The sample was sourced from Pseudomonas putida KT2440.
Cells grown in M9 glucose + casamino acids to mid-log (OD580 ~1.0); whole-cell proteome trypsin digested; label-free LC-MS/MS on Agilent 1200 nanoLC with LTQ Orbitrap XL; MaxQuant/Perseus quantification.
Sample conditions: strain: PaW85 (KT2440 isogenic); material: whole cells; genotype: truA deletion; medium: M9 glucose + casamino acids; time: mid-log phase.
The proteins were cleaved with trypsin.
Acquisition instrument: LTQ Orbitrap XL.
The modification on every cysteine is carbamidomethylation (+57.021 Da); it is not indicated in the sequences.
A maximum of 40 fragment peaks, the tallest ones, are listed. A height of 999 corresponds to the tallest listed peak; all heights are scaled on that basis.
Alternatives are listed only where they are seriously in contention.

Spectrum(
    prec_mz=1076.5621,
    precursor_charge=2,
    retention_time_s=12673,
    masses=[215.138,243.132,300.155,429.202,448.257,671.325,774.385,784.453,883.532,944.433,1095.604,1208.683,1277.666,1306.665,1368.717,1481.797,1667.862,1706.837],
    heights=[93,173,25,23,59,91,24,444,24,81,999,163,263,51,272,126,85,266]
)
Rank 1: EILEGELCLPDVPQEVLAK (strong, 90%)
Modified residues: only the fixed ones
Precursor mass error: -1.7 ppm
Intensity explained: 79%
Bond coverage: 8 of 18
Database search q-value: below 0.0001
Protein: Cofactor of beta-methylthiolation of ribosomal protein S12 (ycaO, Q88GU7)
Taxon: Pseudomonas putida
Marked peaks:
784.453  y7
883.532  y8
1095.604  y10
1208.683  y11
1368.717  y12
1481.797  y13
1667.862  y15
243.132  b2
671.325  b6
944.433  b8
215.138  a2
300.155  int. LEG